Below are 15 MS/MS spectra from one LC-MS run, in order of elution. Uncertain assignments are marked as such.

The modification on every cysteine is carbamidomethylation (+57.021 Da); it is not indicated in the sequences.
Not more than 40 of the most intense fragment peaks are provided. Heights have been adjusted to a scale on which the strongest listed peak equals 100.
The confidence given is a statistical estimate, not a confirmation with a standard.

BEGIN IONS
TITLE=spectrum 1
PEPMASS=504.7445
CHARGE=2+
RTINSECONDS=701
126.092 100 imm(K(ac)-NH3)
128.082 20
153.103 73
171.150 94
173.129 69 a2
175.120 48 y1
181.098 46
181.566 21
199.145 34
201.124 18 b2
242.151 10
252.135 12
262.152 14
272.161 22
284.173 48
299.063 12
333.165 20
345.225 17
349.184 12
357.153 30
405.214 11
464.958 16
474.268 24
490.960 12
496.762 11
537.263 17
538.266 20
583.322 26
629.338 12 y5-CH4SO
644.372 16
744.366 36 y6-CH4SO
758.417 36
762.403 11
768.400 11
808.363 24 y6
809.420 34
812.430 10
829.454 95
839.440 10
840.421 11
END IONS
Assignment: SLDNSK(ac)M(ox)R, 90%
Mods: acetylation on K6 and oxidation on M7; Calculated mass: 1007.4706 Da; Cleavages seen: 2 of 7; Taxon: Saccharomyces cerevisiae; Residues whose order the peaks leave open: S1-L2, D3-M7

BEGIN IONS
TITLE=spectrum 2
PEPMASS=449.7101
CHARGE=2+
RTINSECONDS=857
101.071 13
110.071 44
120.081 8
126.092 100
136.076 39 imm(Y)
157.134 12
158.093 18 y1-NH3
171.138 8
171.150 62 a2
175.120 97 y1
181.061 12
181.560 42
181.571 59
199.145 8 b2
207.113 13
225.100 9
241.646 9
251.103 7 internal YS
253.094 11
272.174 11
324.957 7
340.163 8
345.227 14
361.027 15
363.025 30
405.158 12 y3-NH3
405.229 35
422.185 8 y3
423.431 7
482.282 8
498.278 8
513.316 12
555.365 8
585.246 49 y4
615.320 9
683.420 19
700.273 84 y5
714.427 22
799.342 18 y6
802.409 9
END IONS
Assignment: VVDYSCR, 99%
Mods: only the fixed ones; Calculated mass: 897.4015 Da; Cleavages seen: 5 of 6; Taxon: Saccharomyces cerevisiae; Residues whose order the peaks leave open: S5-C6

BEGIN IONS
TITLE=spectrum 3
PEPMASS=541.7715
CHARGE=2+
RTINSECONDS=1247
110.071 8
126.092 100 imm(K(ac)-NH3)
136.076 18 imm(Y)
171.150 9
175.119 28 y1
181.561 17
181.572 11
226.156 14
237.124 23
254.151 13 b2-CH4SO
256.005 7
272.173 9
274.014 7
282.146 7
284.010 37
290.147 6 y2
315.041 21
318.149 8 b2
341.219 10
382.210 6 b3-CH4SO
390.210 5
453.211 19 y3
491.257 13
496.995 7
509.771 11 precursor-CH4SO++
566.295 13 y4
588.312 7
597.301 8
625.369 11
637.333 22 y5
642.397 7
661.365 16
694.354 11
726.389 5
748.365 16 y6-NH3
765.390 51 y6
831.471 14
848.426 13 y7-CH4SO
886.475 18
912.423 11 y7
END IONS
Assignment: K(ac)M(ox)QALYDR, 99%
Mods: acetylation on K1 and oxidation on M2; Calculated mass: 1081.5226 Da; Cleavages seen: 7 of 7; Taxon: Saccharomyces cerevisiae; Residues whose order the peaks leave open: none

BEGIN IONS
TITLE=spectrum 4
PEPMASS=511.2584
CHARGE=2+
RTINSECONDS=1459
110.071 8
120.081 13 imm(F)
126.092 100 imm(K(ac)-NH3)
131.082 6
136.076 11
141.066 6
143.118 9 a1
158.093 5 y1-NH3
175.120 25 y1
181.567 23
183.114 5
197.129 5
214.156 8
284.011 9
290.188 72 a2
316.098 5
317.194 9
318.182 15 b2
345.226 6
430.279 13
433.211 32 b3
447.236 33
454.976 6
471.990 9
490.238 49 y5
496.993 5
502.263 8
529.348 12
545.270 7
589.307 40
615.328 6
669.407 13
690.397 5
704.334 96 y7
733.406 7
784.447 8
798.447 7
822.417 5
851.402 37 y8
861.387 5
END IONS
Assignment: K(ac)FDVGGNSR, 99%
Mods: acetylation on K1; Calculated mass: 1020.4989 Da; Cleavages seen: 5 of 8; Taxon: Saccharomyces cerevisiae; Residues whose order the peaks leave open: G5-S8

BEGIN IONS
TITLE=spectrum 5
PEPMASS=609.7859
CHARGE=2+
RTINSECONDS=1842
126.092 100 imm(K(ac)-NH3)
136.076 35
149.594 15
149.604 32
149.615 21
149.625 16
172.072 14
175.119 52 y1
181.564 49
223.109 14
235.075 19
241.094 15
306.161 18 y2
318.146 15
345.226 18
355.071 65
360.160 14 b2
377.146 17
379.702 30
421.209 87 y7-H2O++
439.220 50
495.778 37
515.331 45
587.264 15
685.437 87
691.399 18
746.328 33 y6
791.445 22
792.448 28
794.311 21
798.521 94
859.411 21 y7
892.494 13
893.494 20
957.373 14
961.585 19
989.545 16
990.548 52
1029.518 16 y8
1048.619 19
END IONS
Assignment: (ac)-M(ox)K(ac)LDTSHMR, 99%
Mods: acetylation on the N-terminus, oxidation on M1 and acetylation on K2; Calculated mass: 1217.5533 Da; Cleavages seen: 5 of 8; Taxon: Saccharomyces cerevisiae; Residues whose order the peaks leave open: D4-H7

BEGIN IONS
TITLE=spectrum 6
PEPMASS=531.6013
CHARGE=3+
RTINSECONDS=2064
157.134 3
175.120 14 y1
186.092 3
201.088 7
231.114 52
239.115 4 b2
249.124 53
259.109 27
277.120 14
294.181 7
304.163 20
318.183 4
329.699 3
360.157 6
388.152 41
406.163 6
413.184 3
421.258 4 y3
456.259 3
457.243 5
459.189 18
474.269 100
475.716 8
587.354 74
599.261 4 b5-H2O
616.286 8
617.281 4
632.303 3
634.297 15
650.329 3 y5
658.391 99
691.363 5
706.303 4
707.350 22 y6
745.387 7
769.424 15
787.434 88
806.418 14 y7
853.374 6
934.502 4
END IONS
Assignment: HTYNTK(ac)VGNDFVR, 90%
Mods: acetylation on K6; Calculated mass: 1591.7743 Da; Cleavages seen: 6 of 12; Taxon: Saccharomyces cerevisiae; Residues whose order the peaks leave open: H1-T2, Y3-K6, N9-D10, F11-V12

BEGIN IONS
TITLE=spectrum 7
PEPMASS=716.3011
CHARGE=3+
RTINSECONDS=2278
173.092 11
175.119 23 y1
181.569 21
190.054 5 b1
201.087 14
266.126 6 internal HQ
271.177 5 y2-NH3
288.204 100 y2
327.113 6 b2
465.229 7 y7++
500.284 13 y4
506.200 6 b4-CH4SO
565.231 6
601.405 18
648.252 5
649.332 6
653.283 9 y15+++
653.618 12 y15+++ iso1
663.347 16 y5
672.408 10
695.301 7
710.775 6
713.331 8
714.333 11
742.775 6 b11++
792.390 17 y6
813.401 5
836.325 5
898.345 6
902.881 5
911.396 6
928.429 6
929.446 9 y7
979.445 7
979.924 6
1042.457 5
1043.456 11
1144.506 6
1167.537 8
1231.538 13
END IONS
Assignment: (ac)-M(ox)HQDFQEDEHEYPDIR, 99%
Mods: acetylation on the N-terminus and oxidation on M1; Calculated mass: 2145.8698 Da; Cleavages seen: 8 of 15; Taxon: Saccharomyces cerevisiae; Residues whose order the peaks leave open: Q3-E9, P13-D14

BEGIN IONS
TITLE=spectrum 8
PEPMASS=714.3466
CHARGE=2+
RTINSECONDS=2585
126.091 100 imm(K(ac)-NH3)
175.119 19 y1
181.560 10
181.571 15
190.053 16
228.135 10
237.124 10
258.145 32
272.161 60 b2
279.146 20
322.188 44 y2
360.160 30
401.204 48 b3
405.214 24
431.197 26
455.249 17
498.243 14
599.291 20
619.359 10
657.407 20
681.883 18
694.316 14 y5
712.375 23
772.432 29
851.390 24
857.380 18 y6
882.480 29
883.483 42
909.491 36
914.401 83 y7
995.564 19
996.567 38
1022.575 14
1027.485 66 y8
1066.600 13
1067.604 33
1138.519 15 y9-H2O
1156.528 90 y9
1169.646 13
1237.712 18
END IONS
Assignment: TK(ac)ELGYQEDFR, 99%
Mods: acetylation on K2; Calculated mass: 1426.6729 Da; Cleavages seen: 7 of 10; Taxon: Saccharomyces cerevisiae; Residues whose order the peaks leave open: T1-K2, Q7-D9

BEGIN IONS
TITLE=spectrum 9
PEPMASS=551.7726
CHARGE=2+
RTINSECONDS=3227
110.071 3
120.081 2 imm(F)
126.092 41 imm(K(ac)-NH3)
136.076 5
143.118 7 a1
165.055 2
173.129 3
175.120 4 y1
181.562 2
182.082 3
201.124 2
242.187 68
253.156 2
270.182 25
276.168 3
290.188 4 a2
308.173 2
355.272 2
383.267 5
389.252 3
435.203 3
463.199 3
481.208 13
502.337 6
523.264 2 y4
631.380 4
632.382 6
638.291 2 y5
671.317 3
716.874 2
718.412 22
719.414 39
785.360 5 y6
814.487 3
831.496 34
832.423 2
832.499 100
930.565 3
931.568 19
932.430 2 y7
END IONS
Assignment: K(ac)FFDSFNR, 90%
Mods: acetylation on K1; Calculated mass: 1101.5243 Da; Cleavages seen: 5 of 7; Taxon: Saccharomyces cerevisiae; Residues whose order the peaks leave open: S5-N7

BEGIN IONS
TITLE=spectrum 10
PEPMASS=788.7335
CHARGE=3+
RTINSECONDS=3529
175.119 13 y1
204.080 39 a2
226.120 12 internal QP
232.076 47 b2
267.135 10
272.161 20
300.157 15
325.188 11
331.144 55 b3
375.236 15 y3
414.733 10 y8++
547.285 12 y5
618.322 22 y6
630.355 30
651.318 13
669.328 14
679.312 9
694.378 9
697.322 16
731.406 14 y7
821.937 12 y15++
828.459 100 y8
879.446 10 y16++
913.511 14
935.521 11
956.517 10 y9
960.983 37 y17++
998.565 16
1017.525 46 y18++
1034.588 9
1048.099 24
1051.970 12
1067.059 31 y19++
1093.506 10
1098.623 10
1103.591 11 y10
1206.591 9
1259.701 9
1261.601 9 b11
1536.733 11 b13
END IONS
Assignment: CAVLYDRPASQFQPLAGDISR, 99%
Mods: only the fixed ones; Calculated mass: 2363.1692 Da; Cleavages seen: 13 of 20; Taxon: Saccharomyces cerevisiae; Residues whose order the peaks leave open: C1-A2, R7-Q11, G17-D18, I19-S20

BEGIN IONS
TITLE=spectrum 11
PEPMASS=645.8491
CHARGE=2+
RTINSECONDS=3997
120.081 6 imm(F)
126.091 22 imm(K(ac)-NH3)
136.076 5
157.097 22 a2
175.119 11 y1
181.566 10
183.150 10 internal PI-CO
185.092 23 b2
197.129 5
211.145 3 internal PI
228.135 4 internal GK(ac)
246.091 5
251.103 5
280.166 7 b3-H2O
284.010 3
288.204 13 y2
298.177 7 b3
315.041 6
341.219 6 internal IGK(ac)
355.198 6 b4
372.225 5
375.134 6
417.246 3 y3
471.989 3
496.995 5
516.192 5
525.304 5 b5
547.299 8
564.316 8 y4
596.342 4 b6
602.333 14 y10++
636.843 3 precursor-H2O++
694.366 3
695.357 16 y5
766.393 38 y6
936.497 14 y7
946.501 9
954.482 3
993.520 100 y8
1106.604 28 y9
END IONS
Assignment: SPIGK(ac)AMFEIR, 99%
Mods: acetylation on K5; Calculated mass: 1289.6802 Da; Cleavages seen: 10 of 10; Taxon: Saccharomyces cerevisiae; Residues whose order the peaks leave open: none

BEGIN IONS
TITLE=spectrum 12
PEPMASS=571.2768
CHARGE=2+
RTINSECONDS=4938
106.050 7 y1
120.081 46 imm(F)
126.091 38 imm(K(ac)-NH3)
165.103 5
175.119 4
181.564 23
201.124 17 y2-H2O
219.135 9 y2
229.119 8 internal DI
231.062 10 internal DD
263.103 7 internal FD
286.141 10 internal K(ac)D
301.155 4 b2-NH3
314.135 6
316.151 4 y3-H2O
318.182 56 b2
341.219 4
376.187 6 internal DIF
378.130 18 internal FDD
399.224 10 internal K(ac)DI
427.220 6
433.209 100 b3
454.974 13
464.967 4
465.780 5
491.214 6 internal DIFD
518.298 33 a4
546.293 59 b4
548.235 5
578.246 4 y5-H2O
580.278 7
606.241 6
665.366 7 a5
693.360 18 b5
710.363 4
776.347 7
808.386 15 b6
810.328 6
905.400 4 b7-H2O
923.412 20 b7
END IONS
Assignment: FK(ac)DIFDDLS, 60%; else (ac)-FKDIFDDLS, 40%
Taxon: Saccharomyces cerevisiae

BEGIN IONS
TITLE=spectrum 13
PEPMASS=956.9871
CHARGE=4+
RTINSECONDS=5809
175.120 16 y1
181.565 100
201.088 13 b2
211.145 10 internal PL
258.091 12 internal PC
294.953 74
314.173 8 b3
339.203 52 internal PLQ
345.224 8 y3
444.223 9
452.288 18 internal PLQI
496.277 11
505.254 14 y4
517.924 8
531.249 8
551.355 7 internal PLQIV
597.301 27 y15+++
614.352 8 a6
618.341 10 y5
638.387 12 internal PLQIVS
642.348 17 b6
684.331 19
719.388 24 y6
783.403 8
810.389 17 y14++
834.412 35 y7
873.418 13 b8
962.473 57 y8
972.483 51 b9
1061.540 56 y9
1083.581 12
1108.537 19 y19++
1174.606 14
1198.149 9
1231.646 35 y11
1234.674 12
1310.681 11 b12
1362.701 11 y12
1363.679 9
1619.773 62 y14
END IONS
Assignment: AELSQLCAVPLQIVSPQSNK(ac)PCMGIVQDTLCGIR, 99%
Mods: acetylation on K20; Calculated mass: 3823.9093 Da; Cleavages seen: 19 of 33; Taxon: Saccharomyces cerevisiae; Residues whose order the peaks leave open: A1-E2, S4-L6, C7-A8, P10-Q12, I13-S15, P16-N19, P21-C22, G24-I25, G32-I33

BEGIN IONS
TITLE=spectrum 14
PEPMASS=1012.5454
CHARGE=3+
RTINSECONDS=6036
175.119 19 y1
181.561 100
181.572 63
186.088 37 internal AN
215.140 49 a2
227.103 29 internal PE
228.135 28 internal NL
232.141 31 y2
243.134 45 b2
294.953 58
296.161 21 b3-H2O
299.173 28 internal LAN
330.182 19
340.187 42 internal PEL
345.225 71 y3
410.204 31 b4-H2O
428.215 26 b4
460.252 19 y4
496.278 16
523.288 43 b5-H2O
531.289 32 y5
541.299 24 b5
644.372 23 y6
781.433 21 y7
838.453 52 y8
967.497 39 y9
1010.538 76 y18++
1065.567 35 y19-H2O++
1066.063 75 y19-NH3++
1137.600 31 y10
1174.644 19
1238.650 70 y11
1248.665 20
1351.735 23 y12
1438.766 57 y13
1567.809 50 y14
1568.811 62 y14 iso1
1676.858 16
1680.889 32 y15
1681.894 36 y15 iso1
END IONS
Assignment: ELANLFTVQPELLESLTK(ac)EGHLADIGR, 99%
Mods: acetylation on K18; Calculated mass: 3034.5975 Da; Cleavages seen: 19 of 26; Taxon: Saccharomyces cerevisiae; Residues whose order the peaks leave open: E1-L2, A3-N4, F6-Q9, P10-L12

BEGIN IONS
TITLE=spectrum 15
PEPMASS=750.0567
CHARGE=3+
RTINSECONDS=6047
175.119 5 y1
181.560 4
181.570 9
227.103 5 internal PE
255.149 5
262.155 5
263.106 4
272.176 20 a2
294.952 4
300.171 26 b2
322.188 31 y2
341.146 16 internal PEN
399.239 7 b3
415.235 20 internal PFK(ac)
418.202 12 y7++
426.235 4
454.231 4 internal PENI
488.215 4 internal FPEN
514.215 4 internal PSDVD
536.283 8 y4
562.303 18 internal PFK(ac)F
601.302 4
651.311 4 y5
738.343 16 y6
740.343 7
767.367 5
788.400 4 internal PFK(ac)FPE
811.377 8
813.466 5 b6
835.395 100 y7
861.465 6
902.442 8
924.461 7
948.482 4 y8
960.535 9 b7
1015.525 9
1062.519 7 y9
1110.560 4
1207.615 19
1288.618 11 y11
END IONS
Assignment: WLVPFK(ac)FPENIPSDVDFR, 99%
Mods: acetylation on K6; Calculated mass: 2247.1364 Da; Cleavages seen: 12 of 17; Taxon: Saccharomyces cerevisiae; Residues whose order the peaks leave open: W1-L2, P4-K6, P8-E9, V15-D16
Probably co-isolated: EAELLEQMVPSVLACLEYR (3+, m/z 750.71): y5 740.34, y6 811.38, y7 924.46, y9 1110.56, y10 1207.62

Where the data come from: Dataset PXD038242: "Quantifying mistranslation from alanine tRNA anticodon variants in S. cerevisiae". Species sampled: Saccharomyces cerevisiae. Sample details: material: cells; medium: medium lacking leucine and uracil. Proteins were proteolysed with trypsin. The fragmentation method was HCD, and the measurements were made on Orbitrap Eclipse.